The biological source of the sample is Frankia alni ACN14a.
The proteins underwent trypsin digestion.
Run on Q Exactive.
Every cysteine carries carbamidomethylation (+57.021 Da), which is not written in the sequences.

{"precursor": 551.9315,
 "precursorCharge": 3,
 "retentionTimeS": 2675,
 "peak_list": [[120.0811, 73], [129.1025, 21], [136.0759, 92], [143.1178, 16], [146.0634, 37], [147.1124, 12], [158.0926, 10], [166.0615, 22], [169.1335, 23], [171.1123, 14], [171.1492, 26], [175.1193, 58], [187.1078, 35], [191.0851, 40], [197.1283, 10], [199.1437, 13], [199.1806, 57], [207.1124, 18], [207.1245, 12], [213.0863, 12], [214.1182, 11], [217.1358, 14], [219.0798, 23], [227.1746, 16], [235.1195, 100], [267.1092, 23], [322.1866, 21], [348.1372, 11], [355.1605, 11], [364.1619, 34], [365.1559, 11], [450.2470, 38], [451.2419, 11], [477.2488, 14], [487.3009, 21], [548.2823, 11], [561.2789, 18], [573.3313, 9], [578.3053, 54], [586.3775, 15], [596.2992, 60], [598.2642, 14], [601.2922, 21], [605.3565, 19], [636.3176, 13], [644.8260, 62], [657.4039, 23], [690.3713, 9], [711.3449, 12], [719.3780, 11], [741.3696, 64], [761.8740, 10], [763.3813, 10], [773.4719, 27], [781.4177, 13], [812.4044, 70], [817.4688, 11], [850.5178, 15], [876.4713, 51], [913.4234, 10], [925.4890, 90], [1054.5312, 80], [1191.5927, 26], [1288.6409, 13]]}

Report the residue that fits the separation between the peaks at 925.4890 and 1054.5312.
The gap is 129.0422, which matches glutamate (E), residue mass 129.0426.

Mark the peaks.
175.1193 is y1 | 322.1866 is y2 | 450.2470 is y3 | 578.3053 is y4 | 741.3696 is y5 | 812.4044 is y6 | 925.4890 is y7 | 1054.5312 is y8 | 1191.5927 is y9 | 596.2992 is y9++ | 1288.6409 is y10 | 644.8260 is y10++ | 761.8740 is y12++ | 219.0798 is b2 | 365.1559 is b6++ | 913.4234 is b8 | 158.0926 is y1-NH3 | 561.2789 is y4-NH3 | 636.3176 is y10-NH3++ | 348.1372 is b3-H2O | 191.0851 is a2 | 207.1245 is int PH-CO | 235.1195 is int PH | 267.1092 is int HE | 364.1619 is int PHE | 477.2488 is int PHEL | 548.2823 is int PHELA | 711.3449 is int PHELAY | 120.0811 is immonium F | 136.0759 is immonium Y

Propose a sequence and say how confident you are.
MSFPHELAYQQFR
Conf.: very high